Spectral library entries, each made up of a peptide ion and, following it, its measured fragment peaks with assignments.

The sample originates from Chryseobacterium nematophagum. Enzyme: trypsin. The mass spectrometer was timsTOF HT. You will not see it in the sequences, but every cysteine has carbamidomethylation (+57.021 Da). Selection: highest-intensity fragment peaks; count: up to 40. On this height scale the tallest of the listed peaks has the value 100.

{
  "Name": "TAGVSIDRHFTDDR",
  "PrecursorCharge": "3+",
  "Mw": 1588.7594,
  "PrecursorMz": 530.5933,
  "peak_mz": [290.15, 301.18, 311.21, 408.14, 421.21, 454.90, 473.73, 474.27, 497.07, 500.71, 510.53, 522.74, 564.78, 565.28, 588.78, 589.30, 623.29, 632.80, 639.07, 660.71, 679.33, 680.84, 681.35, 692.32, 701.33, 711.36, 790.35, 946.45, 972.45, 972.47, 1128.54, 1242.57, 1261.60, 1300.63, 1360.66, 1417.69, 1488.72, 1488.72, 1488.73, 1589.77],
  "intensity": [3, 3, 2, 3, 2, 2, 9, 3, 2, 2, 2, 2, 2, 2, 2, 2, 3, 2, 2, 2, 6, 8, 2, 2, 3, 4, 4, 9, 3, 4, 3, 6, 46, 4, 8, 100, 17, 25, 9, 8],
  "annotation": ["y2", "", "", "", "", "", "y7++", "", "", "", "", "", "", "", "", "", "", "", "", "", "", "y11++", "", "", "", "", "y6", "y7", "", "", "", "", "y10", "b12", "y11", "y12", "y13", "", "", "precursor"]
}
Conf.: 99%

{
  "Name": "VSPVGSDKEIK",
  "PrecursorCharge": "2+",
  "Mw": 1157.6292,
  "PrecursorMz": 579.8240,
  "peak_mz": [260.20, 266.15, 456.21, 486.79, 517.22, 517.33, 517.34, 570.82, 584.30, 584.31, 598.28, 616.30, 630.30, 630.31, 630.32, 632.36, 695.33, 695.34, 695.35, 713.35, 713.36, 719.40, 729.38, 758.40, 776.39, 776.42, 800.38, 826.43, 844.44, 875.47, 875.49, 899.45, 912.45, 954.52, 954.53, 972.54, 1042.56, 1059.56, 1059.57, 1158.64],
  "intensity": [6, 4, 4, 4, 11, 3, 2, 3, 5, 4, 2, 6, 3, 7, 4, 4, 3, 5, 3, 10, 3, 12, 7, 6, 3, 76, 6, 15, 4, 2, 29, 5, 2, 6, 2, 100, 3, 2, 29, 9],
  "annotation": ["y2", "b3-H2O", "int PVGSD", "", "", "y4", "", "precursor-H2O++", "", "", "", "", "", "", "", "y5", "", "", "", "", "", "y6", "", "y7-H2O", "", "y7", "", "", "", "", "y8", "b9", "", "", "y9-H2O", "y9", "", "", "y10", "precursor"]
}
Conf.: 99%

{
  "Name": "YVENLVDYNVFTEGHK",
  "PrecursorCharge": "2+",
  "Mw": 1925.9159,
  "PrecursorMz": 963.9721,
  "peak_mz": [357.18, 456.25, 478.23, 506.22, 520.24, 571.27, 571.28, 571.30, 591.32, 601.29, 602.28, 605.30, 619.31, 690.38, 701.36, 718.36, 718.39, 773.87, 817.42, 824.39, 832.90, 833.42, 931.45, 931.46, 965.91, 1094.51, 1094.53, 1209.56, 1210.54, 1308.62, 1535.76, 1664.79, 1666.78, 1667.82, 1763.83, 1763.85, 1763.86, 1908.90, 1926.93, 1927.83],
  "intensity": [4, 3, 3, 12, 4, 2, 6, 5, 11, 3, 4, 3, 14, 3, 4, 17, 3, 3, 8, 4, 6, 4, 4, 8, 3, 6, 8, 19, 3, 18, 6, 19, 4, 5, 4, 4, 4, 22, 100, 3],
  "annotation": ["int ENL", "int VENL", "a4", "b4", "", "", "y5", "", "a5", "b5-H2O", "b5-NH3", "", "b5", "a6", "b6-NH3", "y6", "b6", "", "y7", "y14-NH3++", "y14++", "", "", "y8", "", "", "y9", "b10", "", "y11", "y13", "y14", "", "", "", "", "y15", "", "precursor", ""]
}
Conf.: 99%